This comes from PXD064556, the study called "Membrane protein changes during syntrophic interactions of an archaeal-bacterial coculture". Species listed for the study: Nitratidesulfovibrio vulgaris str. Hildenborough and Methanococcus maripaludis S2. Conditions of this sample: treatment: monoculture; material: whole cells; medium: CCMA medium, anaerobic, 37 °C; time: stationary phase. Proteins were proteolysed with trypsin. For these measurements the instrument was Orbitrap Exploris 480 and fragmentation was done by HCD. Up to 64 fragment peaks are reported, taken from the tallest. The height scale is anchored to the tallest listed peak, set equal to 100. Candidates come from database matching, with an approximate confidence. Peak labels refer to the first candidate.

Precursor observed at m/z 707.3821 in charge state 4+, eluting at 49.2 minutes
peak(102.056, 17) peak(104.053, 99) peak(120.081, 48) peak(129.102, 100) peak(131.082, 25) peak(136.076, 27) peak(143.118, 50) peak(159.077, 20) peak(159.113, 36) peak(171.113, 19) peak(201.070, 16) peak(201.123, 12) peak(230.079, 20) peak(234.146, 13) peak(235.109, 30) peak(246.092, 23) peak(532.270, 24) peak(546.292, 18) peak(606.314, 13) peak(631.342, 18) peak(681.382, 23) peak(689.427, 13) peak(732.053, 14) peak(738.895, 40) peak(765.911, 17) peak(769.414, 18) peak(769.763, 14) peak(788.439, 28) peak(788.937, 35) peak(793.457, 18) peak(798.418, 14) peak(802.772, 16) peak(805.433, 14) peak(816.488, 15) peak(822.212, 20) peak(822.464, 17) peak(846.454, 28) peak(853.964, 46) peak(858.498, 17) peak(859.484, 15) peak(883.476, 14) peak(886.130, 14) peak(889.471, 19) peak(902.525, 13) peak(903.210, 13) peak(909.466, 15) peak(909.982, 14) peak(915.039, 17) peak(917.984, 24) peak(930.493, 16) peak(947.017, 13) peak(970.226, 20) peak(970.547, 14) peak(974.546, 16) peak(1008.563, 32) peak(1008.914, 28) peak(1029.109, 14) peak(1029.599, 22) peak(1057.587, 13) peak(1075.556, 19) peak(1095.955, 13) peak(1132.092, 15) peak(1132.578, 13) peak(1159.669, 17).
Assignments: {"546.29": "y4", "681.38": "y12 2+", "738.90": "y13 2+ +D", "788.44": "y14 2+ +V", "853.96": "y15 2+ +M", "917.98": "y16 2+ +Q", "1075.56": "y19 2+ +DSI", "1132.09": "y20 2+ +I", "909.47": "y16-NH3 2+", "1132.58": "b21-NH3 2+", "159.11": "a2", "102.06": "imm(E)", "104.05": "imm(M)", "136.08": "imm(Y)", "788.94": "y14 2+ isotope"}
Sequences that fit: {"SVYTLIDSIQMVDGMISTVKVNKER": 0.90}
Elemental formula: C122H208N32O40S2
Calculated monoisotopic mass: 2825.4667 Da
Precursor error: +11.5 ppm
Explained intensity: 31%
Source protein: Argininosuccinate lyase (argH, O74026)
Position in protein: 331-355
Order not shown by the fragments: S1-L5, D7-I9, G14-V21, N22-R25